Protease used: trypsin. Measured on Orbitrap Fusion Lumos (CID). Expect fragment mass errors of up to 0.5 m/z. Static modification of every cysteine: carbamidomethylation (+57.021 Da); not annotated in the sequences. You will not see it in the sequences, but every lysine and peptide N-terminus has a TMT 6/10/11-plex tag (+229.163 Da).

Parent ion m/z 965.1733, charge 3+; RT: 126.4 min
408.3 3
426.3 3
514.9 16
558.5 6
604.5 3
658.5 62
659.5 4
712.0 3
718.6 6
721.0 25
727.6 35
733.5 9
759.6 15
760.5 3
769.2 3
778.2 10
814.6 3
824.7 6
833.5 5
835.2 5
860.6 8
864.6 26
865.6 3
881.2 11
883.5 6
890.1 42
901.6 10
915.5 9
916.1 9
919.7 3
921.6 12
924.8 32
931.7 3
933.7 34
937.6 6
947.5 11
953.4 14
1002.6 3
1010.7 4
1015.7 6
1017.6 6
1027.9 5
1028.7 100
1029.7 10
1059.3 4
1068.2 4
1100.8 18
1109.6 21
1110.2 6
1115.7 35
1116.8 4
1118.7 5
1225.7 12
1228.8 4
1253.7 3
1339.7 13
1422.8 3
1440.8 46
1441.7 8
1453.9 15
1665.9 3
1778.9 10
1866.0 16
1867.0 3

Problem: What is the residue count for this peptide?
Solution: It has 23 residues.

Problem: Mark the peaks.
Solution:
y4: 658.5
y5: 759.6
y6: 860.6
y7: 931.7
y8: 1028.7
y8++: 514.9
y9: 1115.7
y9++: 558.5
y10: 1228.8
y12: 1453.9
y12++: 727.6
y13++: 778.2
y14++: 835.2
y17++: 1015.7
b4: 604.5
b5: 733.5
b6: 864.6
b9: 1225.7
b10: 1339.7
b11: 1440.8
b11++: 721.0
b13: 1665.9
b13++: 833.5
b14: 1778.9
b14++: 890.1
b15: 1866.0
b15++: 933.7
b17++: 1017.6
b18++: 1068.2
b19++: 1118.7
y8-H2O: 1010.7
y12-H2O++: 718.6
b7-H2O: 947.5
b11-H2O: 1422.8
b11-H2O++: 712.0
b13-H2O++: 824.7
b14-H2O++: 881.2
b15-H2O++: 924.8
b18-H2O++: 1059.3
b19-H2O++: 1109.6
a7: 937.6
y4 M+1: 659.5
b6 M+1: 865.6
y8 M+1: 1029.7
y9 M+1: 1116.8
b11 M+1: 1441.7
b15 M+1: 1867.0

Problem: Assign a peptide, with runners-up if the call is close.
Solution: SSSLEMTPYNTPQLSPATTPANK [firm, 99%]

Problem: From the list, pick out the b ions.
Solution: b4, b5, b6, b9, b10, b11, b13, b14, b15, b17, b18 and b19.

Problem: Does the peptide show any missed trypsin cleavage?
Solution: None.